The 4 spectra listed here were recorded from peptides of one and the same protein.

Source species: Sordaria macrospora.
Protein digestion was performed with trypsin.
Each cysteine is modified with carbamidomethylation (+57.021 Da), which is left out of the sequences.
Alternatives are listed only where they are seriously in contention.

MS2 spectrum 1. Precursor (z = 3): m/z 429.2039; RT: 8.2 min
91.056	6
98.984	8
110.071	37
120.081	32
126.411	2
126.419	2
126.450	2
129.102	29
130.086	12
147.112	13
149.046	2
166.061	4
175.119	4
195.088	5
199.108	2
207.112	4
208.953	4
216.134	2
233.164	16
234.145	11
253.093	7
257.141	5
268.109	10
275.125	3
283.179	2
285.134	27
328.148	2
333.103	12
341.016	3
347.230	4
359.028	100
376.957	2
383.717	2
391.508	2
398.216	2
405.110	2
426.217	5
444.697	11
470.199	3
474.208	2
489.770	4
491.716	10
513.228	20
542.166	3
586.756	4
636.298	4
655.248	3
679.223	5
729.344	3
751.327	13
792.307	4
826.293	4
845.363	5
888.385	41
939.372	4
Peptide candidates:
#1 LFHHDCELSK (0.99)
Peak labels:
y7: 888.39
imm. H: 110.07
imm. F: 120.08
y1-H2O: 129.10
FH internal: 285.13
y8(2+): 513.23
a2: 233.16
y6: 751.33
y1: 147.11
y1-NH3: 130.09
y2: 234.15
y7(2+): 444.70
HD internal: 253.09
FH-CO internal: 257.14
y5: 636.30
y3: 347.23
y9(2+): 586.76
b7: 939.37
HDCE internal: 542.17
HH internal: 275.13
b7(2+): 470.20
DCE internal: 405.11
b3: 398.22
y9(3+): 391.51
y2-H2O: 216.13

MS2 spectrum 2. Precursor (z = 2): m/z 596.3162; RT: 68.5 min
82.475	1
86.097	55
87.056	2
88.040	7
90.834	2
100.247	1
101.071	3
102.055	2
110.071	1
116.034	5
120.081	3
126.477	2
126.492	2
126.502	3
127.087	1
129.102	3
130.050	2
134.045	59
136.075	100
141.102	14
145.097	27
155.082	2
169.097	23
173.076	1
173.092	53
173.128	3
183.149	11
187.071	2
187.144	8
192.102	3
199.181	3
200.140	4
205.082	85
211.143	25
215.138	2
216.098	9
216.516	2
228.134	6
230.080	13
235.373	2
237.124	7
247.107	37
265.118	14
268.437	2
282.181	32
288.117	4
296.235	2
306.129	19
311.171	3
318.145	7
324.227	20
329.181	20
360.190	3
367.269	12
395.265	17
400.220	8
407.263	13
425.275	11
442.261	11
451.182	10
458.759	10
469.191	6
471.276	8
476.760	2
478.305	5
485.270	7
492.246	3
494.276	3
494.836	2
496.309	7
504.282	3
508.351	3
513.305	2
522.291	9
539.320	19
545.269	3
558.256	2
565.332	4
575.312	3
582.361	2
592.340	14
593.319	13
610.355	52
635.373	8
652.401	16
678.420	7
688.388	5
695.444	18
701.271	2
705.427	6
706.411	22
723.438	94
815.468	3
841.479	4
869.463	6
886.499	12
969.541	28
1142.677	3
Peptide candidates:
#1 APLITNIYTAD (0.99)
Peak labels:
imm. Y: 136.08
b7: 723.44
y2: 205.08
y1: 134.05
imm. L/I: 86.10
TA internal: 173.09
b6: 610.36
YT-H2O internal: 247.11
b3: 282.18
b9-H2O: 969.54
TA-CO internal: 145.10
PL internal: 211.14
b2: 169.10
b7-NH3: 706.41
ITN internal: 329.18
PLI internal: 324.23
y3: 306.13
PLITN internal: 539.32
a7: 695.44
b4: 395.27
PLITNI internal: 652.40
YT internal: 265.12
b6-H2O: 592.34
a2: 141.10
b8: 886.50
a4: 367.27
PLIT internal: 425.28
PL-CO internal: 183.15
y4-H2O: 451.18
TN internal: 216.10
IT-CO internal: 187.14
YT-CO internal: 237.12
b5: 496.31
imm. D: 88.04
y4: 469.19
NI internal: 228.13
b7-H2O: 705.43
y1-H2O: 116.03
b5-H2O: 478.31
NI-CO internal: 200.14
y3-H2O: 288.12
TNIY internal: 492.25
ITN-H2O internal: 311.17
a6: 582.36
TA-H2O internal: 155.08
IT internal: 215.14
y2-H2O: 187.07
imm. N: 87.06

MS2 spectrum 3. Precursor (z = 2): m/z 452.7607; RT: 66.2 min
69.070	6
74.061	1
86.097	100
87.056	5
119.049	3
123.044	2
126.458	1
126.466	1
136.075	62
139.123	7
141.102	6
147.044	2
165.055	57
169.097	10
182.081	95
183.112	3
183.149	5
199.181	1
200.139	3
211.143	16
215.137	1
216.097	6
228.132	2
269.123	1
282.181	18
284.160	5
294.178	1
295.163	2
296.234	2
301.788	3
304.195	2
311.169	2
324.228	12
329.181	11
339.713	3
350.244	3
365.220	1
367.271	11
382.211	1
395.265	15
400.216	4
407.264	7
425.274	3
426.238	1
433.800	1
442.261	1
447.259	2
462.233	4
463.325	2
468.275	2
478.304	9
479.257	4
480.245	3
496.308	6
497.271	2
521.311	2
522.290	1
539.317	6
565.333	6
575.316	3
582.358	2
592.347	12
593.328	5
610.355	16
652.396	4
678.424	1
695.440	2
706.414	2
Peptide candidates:
#1 APLITNIY (0.99)
Peak labels:
imm. L/I: 86.10
y1: 182.08
imm. Y: 136.08
b3: 282.18
b6: 610.36
PL internal: 211.14
b4: 395.27
PLI internal: 324.23
b6-H2O: 592.35
a4: 367.27
ITN internal: 329.18
b2: 169.10
b5-H2O: 478.30
b5: 496.31
PLITN internal: 539.32
a2: 141.10
TN internal: 216.10
imm. N: 87.06
PL-CO internal: 183.15
b6-NH3: 593.33
NI-CO internal: 200.14
PLIT internal: 425.27
a6: 582.36
NI internal: 228.13
ITN-H2O internal: 311.17
b7-NH3: 706.41
y2: 295.16
imm. T: 74.06
IT internal: 215.14

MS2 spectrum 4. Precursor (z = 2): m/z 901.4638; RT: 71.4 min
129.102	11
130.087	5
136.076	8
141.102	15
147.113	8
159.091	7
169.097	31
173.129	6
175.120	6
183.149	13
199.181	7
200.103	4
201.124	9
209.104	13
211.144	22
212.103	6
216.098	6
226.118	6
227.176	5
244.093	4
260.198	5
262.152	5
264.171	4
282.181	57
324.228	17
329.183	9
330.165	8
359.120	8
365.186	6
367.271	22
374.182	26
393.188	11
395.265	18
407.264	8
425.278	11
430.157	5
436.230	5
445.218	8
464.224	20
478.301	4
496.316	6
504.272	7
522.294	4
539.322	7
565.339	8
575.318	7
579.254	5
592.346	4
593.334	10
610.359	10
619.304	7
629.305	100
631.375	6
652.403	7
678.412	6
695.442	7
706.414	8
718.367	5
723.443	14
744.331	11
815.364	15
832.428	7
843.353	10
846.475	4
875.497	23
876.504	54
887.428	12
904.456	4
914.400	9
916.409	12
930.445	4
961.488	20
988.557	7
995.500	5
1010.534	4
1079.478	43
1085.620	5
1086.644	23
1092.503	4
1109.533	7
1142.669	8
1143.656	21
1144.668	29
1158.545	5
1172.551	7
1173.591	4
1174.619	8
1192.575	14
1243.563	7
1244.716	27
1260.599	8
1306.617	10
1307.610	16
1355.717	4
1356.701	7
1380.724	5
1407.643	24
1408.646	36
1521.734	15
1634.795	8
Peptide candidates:
#1 APLITNIYTADPSAHAF (0.99)
Peak labels:
y6: 629.31
b3: 282.18
y10: 1079.48
y13+i: 1408.65
b2: 169.10
y3: 374.18
y13: 1407.64
a4: 367.27
PSAHA internal: 464.22
b4: 395.27
PLI internal: 324.23
a2: 141.10
y8: 815.36
b7: 723.44
y11: 1192.58
y9: 916.41
y7: 744.33
PLIT internal: 425.28
PSAH internal: 393.19
b6-NH3: 593.33
b6: 610.36
y12: 1306.62
ITN internal: 329.18
y4: 445.22
b7-NH3: 706.41
imm. Y: 136.08
PLITNI internal: 652.40
PLITN internal: 539.32
a7: 695.44
b5: 496.32
b3-H2O: 264.17
b5-H2O: 478.30
b6-H2O: 592.35

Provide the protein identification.
Xylosidase/arabinosidase (SMACR_06817, A0A8S8ZLJ4).

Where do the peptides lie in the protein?
APLITNIY (2-9), APLITNIYTAD (2-12), APLITNIYTADPSAHAF (2-18), LFHHDCELSK (295-304).

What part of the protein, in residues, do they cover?
8%, that is 27 of 333 residues.